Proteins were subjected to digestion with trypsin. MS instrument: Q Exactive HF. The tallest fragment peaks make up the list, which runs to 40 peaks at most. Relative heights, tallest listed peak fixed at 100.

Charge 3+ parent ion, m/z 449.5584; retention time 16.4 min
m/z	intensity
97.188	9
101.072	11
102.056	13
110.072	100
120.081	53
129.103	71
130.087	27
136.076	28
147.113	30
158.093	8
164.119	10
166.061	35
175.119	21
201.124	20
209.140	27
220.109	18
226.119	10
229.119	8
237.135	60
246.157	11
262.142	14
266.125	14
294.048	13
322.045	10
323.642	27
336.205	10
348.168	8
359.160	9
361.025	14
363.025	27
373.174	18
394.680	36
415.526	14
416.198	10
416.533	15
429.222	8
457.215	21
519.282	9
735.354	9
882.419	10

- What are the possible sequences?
  * VHVEFTDKEDK - high

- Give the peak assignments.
  E immonium = 102.056; H immonium = 110.072; F immonium = 120.081; y1-18 = 129.103; y1-17 = 130.087; y1 = 147.113; int(VE-28) = 201.124; a2 = 209.140; int(VE) = 229.119; b2 = 237.135; y2 = 262.142; b3 = 336.205; y3-18 = 373.174; y10^3 = 416.533; y4 = 519.282; y6 = 735.354; y7 = 882.419